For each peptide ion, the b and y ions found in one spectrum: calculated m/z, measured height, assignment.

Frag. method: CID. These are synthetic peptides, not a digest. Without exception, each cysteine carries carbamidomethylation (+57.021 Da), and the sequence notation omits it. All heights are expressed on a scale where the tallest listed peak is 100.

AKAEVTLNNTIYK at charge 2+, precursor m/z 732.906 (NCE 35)
BEGIN PEAKS
1) mz:271.176 ab:5 ann:b3
2) mz:300.671 ab:3 ann:b6++
3) mz:310.176 ab:19 ann:y2
4) mz:357.213 ab:5 ann:b7++
5) mz:400.219 ab:9 ann:b4
6) mz:423.260 ab:6 ann:y3
7) mz:471.256 ab:5 ann:b9++
8) mz:483.766 ab:1 ann:y8++
9) mz:499.287 ab:22 ann:b5
10) mz:521.780 ab:2 ann:b10++
11) mz:524.308 ab:7 ann:y4
12) mz:600.335 ab:11 ann:b6
13) mz:638.351 ab:11 ann:y5
14) mz:697.388 ab:13 ann:y12++
15) mz:713.419 ab:18 ann:b7
16) mz:752.394 ab:37 ann:y6
17) mz:827.462 ab:5 ann:b8
18) mz:865.478 ab:33 ann:y7
19) mz:941.505 ab:4 ann:b9
20) mz:966.525 ab:100 ann:y8
21) mz:1042.553 ab:6 ann:b10
22) mz:1065.594 ab:46 ann:y9
23) mz:1155.637 ab:27 ann:b11
24) mz:1194.636 ab:30 ann:y10
25) mz:1265.674 ab:66 ann:y11
26) mz:1318.700 ab:11 ann:b12
END PEAKS

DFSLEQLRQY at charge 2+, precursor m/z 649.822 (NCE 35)
BEGIN PEAKS
1) mz:263.103 ab:10 ann:b2
2) mz:310.140 ab:25 ann:y2
3) mz:350.135 ab:11 ann:b3
4) mz:418.717 ab:1 ann:y6++
5) mz:463.219 ab:6 ann:b4
6) mz:466.241 ab:83 ann:y3
7) mz:475.259 ab:1 ann:y7++
8) mz:495.256 ab:8 ann:b8++
9) mz:518.775 ab:19 ann:y8++
10) mz:559.285 ab:86 ann:b9++
11) mz:579.325 ab:33 ann:y4
12) mz:592.261 ab:21 ann:b5
13) mz:707.383 ab:38 ann:y5
14) mz:720.320 ab:15 ann:b6
15) mz:833.404 ab:52 ann:b7
16) mz:836.426 ab:47 ann:y6
17) mz:949.510 ab:15 ann:y7
18) mz:989.505 ab:100 ann:b8
19) mz:1036.542 ab:24 ann:y8
20) mz:1117.564 ab:21 ann:b9
END PEAKS

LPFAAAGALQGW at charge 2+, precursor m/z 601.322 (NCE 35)
BEGIN PEAKS
1) mz:205.097 ab:19 ann:y1
2) mz:211.144 ab:1 ann:b2
3) mz:262.119 ab:54 ann:y2
4) mz:358.213 ab:5 ann:b3
5) mz:390.177 ab:21 ann:y3
6) mz:429.250 ab:7 ann:b4
7) mz:500.287 ab:81 ann:b5
8) mz:503.261 ab:26 ann:y4
9) mz:571.324 ab:35 ann:b6
10) mz:574.298 ab:9 ann:y5
11) mz:628.345 ab:9 ann:b7
12) mz:631.320 ab:28 ann:y6
13) mz:699.382 ab:36 ann:b8
14) mz:702.357 ab:69 ann:y7
15) mz:773.394 ab:9 ann:y8
16) mz:812.466 ab:48 ann:b9
17) mz:844.431 ab:5 ann:y9
18) mz:940.525 ab:100 ann:b10
19) mz:997.547 ab:38 ann:b11
END PEAKS

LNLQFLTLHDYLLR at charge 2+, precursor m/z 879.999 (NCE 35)
BEGIN PEAKS
1) mz:288.203 ab:5 ann:y2
2) mz:341.218 ab:7 ann:b3
3) mz:401.287 ab:5 ann:y3
4) mz:465.264 ab:1 ann:y7++
5) mz:469.277 ab:6 ann:b4
6) mz:515.788 ab:2 ann:y8++
7) mz:540.814 ab:1 ann:b9++
8) mz:564.350 ab:41 ann:y4
9) mz:572.330 ab:3 ann:y9++
10) mz:598.327 ab:4 ann:b10++
11) mz:616.345 ab:10 ann:b5
12) mz:645.864 ab:12 ann:y10++
13) mz:679.377 ab:35 ann:y5
14) mz:709.893 ab:28 ann:y11++
15) mz:729.429 ab:6 ann:b6
16) mz:736.401 ab:4 ann:b12++
17) mz:766.435 ab:49 ann:y12++
18) mz:792.943 ab:2 ann:b13++
19) mz:816.436 ab:100 ann:y6
20) mz:823.457 ab:14 ann:y13++
21) mz:830.477 ab:6 ann:b7
22) mz:929.520 ab:53 ann:y7
23) mz:943.561 ab:7 ann:b8
24) mz:1030.568 ab:93 ann:y8
25) mz:1080.620 ab:15 ann:b9
26) mz:1143.652 ab:63 ann:y9
27) mz:1195.647 ab:24 ann:b10
28) mz:1290.720 ab:46 ann:y10
29) mz:1358.710 ab:6 ann:b11
30) mz:1418.779 ab:10 ann:y11
31) mz:1471.794 ab:8 ann:b12
32) mz:1531.863 ab:3 ann:y12
33) mz:1584.878 ab:7 ann:b13
END PEAKS

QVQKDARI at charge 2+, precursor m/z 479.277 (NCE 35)
BEGIN PEAKS
1) mz:359.240 ab:100 ann:y3
2) mz:413.730 ab:27 ann:b7++
3) mz:415.248 ab:9 ann:y7++
4) mz:599.315 ab:41 ann:b5
5) mz:602.362 ab:5 ann:y5
6) mz:730.421 ab:14 ann:y6
END PEAKS

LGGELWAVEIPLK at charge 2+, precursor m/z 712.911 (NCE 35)
BEGIN PEAKS
1) mz:260.197 ab:2 ann:y2
2) mz:357.177 ab:43 ann:b4
3) mz:385.245 ab:1 ann:y7++
4) mz:470.261 ab:37 ann:b5
5) mz:478.284 ab:2 ann:y8++
6) mz:534.826 ab:4 ann:y9++
7) mz:599.376 ab:40 ann:y5
8) mz:627.858 ab:18 ann:y11++
9) mz:656.340 ab:39 ann:b6
10) mz:698.445 ab:49 ann:y6
11) mz:727.377 ab:14 ann:b7
12) mz:769.482 ab:69 ann:y7
13) mz:826.446 ab:26 ann:b8
14) mz:955.488 ab:100 ann:b9
15) mz:1068.572 ab:70 ann:b10
16) mz:1165.625 ab:2 ann:b11
17) mz:1197.688 ab:2 ann:y10
18) mz:1254.709 ab:2 ann:y11
19) mz:1278.709 ab:8 ann:b12
20) mz:1311.731 ab:3 ann:y12
END PEAKS

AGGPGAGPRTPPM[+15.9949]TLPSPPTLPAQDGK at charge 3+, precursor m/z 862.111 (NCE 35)
BEGIN PEAKS
1) mz:411.199 ab:2 ann:b6
2) mz:512.277 ab:26 ann:y10++
3) mz:582.285 ab:2 ann:b13++
4) mz:604.320 ab:50 ann:y12++
5) mz:615.310 ab:14 ann:y6
6) mz:632.809 ab:7 ann:b14++
7) mz:660.862 ab:3 ann:y13++
8) mz:689.351 ab:100 ann:b15++
9) mz:728.394 ab:3 ann:y7
10) mz:737.877 ab:6 ann:b16++
11) mz:781.393 ab:22 ann:b17++
12) mz:822.422 ab:3 ann:b10
13) mz:829.441 ab:3 ann:y8
14) mz:881.956 ab:3 ann:y17++
15) mz:926.494 ab:3 ann:y9
16) mz:928.970 ab:1 ann:b20++
17) mz:985.512 ab:14 ann:b21++
18) mz:1023.547 ab:22 ann:y10
19) mz:1059.057 ab:2 ann:y20++
20) mz:1087.567 ab:10 ann:y21++
21) mz:1110.579 ab:4 ann:y11
22) mz:1123.086 ab:1 ann:y22++
23) mz:1133.586 ab:2 ann:b24++
24) mz:1163.563 ab:1 ann:b13
25) mz:1191.099 ab:3 ann:b25++
26) mz:1207.632 ab:85 ann:y12
27) mz:1264.610 ab:1 ann:b14
28) mz:1377.694 ab:25 ann:b15
29) mz:1561.779 ab:3 ann:b17
END PEAKS

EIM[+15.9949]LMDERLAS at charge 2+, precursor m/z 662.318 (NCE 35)
BEGIN PEAKS
1) mz:243.134 ab:2 ann:b2
2) mz:390.169 ab:1 ann:b3
3) mz:446.272 ab:4 ann:y4
4) mz:503.253 ab:2 ann:b4
5) mz:517.736 ab:6 ann:b8++
6) mz:541.254 ab:7 ann:y9++
7) mz:574.278 ab:39 ann:b9++
8) mz:575.315 ab:4 ann:y5
9) mz:597.797 ab:1 ann:y10++
10) mz:609.797 ab:100 ann:b10++
11) mz:634.294 ab:94 ann:b5
12) mz:690.342 ab:11 ann:y6
13) mz:749.321 ab:2 ann:b6
14) mz:821.382 ab:5 ann:y7
15) mz:878.363 ab:2 ann:b7
16) mz:934.466 ab:4 ann:y8
17) mz:1034.464 ab:5 ann:b8
18) mz:1081.502 ab:5 ann:y9
19) mz:1147.549 ab:5 ann:b9
END PEAKS

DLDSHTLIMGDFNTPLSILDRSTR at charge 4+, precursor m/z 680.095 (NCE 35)
BEGIN PEAKS
1) mz:229.118 ab:3 ann:b2
2) mz:260.154 ab:2 ann:y4++
3) mz:276.167 ab:1 ann:y2
4) mz:316.514 ab:1 ann:y8+++
5) mz:317.667 ab:2 ann:y5++
6) mz:344.145 ab:2 ann:b3
7) mz:363.199 ab:2 ann:y3
8) mz:386.559 ab:2 ann:y10+++
9) mz:391.688 ab:3 ann:b7++
10) mz:420.242 ab:1 ann:y11+++
11) mz:431.177 ab:2 ann:b4
12) mz:448.230 ab:13 ann:b8++
13) mz:458.256 ab:2 ann:y12+++
14) mz:474.267 ab:1 ann:y8++
15) mz:507.279 ab:6 ann:y13+++
16) mz:513.750 ab:29 ann:b9++
17) mz:519.300 ab:5 ann:y4
18) mz:530.809 ab:3 ann:y9++
19) mz:542.261 ab:11 ann:b10++
20) mz:545.621 ab:5 ann:y14+++
21) mz:564.629 ab:10 ann:y15+++
22) mz:568.236 ab:2 ann:b5
23) mz:579.336 ab:35 ann:y10++
24) mz:599.774 ab:13 ann:b11++
25) mz:608.309 ab:64 ann:y16+++
26) mz:629.859 ab:25 ann:y11++
27) mz:634.327 ab:4 ann:y5
28) mz:646.003 ab:16 ann:y17+++
29) mz:669.284 ab:7 ann:b6
30) mz:673.308 ab:2 ann:b12++
31) mz:686.881 ab:5 ann:y12++
32) mz:717.381 ab:2 ann:y19+++
33) mz:730.330 ab:8 ann:b13++
34) mz:747.411 ab:2 ann:y6
35) mz:760.415 ab:27 ann:y13++
36) mz:763.067 ab:4 ann:y20+++
37) mz:780.854 ab:11 ann:b14++
38) mz:782.368 ab:25 ann:b7
39) mz:785.727 ab:2 ann:b21+++
40) mz:792.078 ab:4 ann:y21+++
41) mz:814.737 ab:2 ann:b22+++
42) mz:817.928 ab:33 ann:y14++
43) mz:829.380 ab:2 ann:b15++
44) mz:830.420 ab:34 ann:y22+++
45) mz:846.439 ab:100 ann:y15++
46) mz:848.420 ab:2 ann:b23+++
47) mz:860.495 ab:3 ann:y7
48) mz:868.115 ab:2 ann:y23+++
49) mz:895.452 ab:50 ann:b8
50) mz:911.959 ab:51 ann:y16++
51) mz:929.438 ab:1 ann:b17++
52) mz:947.527 ab:2 ann:y8
53) mz:968.501 ab:5 ann:y17++
54) mz:1026.492 ab:13 ann:b9
55) mz:1083.514 ab:5 ann:b10
56) mz:1100.036 ab:1 ann:b20++
57) mz:1198.541 ab:10 ann:b11
END PEAKS

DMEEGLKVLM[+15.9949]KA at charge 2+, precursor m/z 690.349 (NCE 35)
BEGIN PEAKS
1) mz:218.150 ab:14 ann:y2
2) mz:247.075 ab:14 ann:b2
3) mz:365.185 ab:20 ann:y3
4) mz:376.117 ab:17 ann:b3
5) mz:438.273 ab:9 ann:y8++
6) mz:478.269 ab:29 ann:y4
7) mz:502.794 ab:34 ann:y9++
8) mz:505.160 ab:14 ann:b4
9) mz:508.260 ab:3 ann:b9++
10) mz:562.181 ab:14 ann:b5
11) mz:567.315 ab:49 ann:y10++
12) mz:577.338 ab:43 ann:y5
13) mz:581.778 ab:6 ann:b10++
14) mz:632.836 ab:100 ann:y11++
15) mz:645.825 ab:54 ann:b11++
16) mz:675.265 ab:40 ann:b6
17) mz:705.433 ab:40 ann:y6
18) mz:803.360 ab:11 ann:b7
19) mz:818.517 ab:14 ann:y7
20) mz:875.538 ab:69 ann:y8
21) mz:902.429 ab:49 ann:b8
22) mz:1004.581 ab:29 ann:y9
23) mz:1015.513 ab:43 ann:b9
24) mz:1133.623 ab:17 ann:y10
25) mz:1162.548 ab:46 ann:b10
END PEAKS

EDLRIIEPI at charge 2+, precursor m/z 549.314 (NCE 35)
BEGIN PEAKS
1) mz:229.155 ab:88 ann:y2
2) mz:358.161 ab:20 ann:b3
3) mz:427.279 ab:2 ann:y7++
4) mz:435.240 ab:2 ann:b7++
5) mz:471.281 ab:4 ann:y4
6) mz:483.766 ab:15 ann:b8++
7) mz:484.792 ab:1 ann:y8++
8) mz:514.262 ab:3 ann:b4
9) mz:584.365 ab:2 ann:y5
10) mz:627.346 ab:3 ann:b5
11) mz:740.466 ab:40 ann:y6
12) mz:853.551 ab:3 ann:y7
13) mz:869.473 ab:100 ann:b7
END PEAKS

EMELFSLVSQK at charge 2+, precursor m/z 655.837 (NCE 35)
BEGIN PEAKS
1) mz:261.090 ab:5 ann:b2
2) mz:275.171 ab:3 ann:y2
3) mz:362.203 ab:100 ann:y3
4) mz:390.133 ab:10 ann:b3
5) mz:461.272 ab:44 ann:y4
6) mz:503.217 ab:9 ann:b4
7) mz:525.795 ab:6 ann:y9++
8) mz:574.356 ab:23 ann:y5
9) mz:591.315 ab:2 ann:y10++
10) mz:661.388 ab:50 ann:y6
11) mz:737.317 ab:4 ann:b6
12) mz:808.456 ab:96 ann:y7
13) mz:850.401 ab:8 ann:b7
14) mz:921.540 ab:29 ann:y8
15) mz:949.470 ab:37 ann:b8
16) mz:1036.502 ab:3 ann:b9
17) mz:1050.583 ab:23 ann:y9
18) mz:1164.561 ab:3 ann:b10
END PEAKS

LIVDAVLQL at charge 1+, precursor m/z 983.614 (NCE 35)
BEGIN PEAKS
1) mz:373.245 ab:2 ann:y3
2) mz:441.271 ab:3 ann:b4
3) mz:472.313 ab:2 ann:y4
4) mz:512.308 ab:26 ann:b5
5) mz:543.350 ab:2 ann:y5
6) mz:611.376 ab:73 ann:b6
7) mz:658.377 ab:4 ann:y6
8) mz:724.460 ab:71 ann:b7
9) mz:757.445 ab:6 ann:y7
10) mz:852.519 ab:100 ann:b8
11) mz:870.529 ab:4 ann:y8
END PEAKS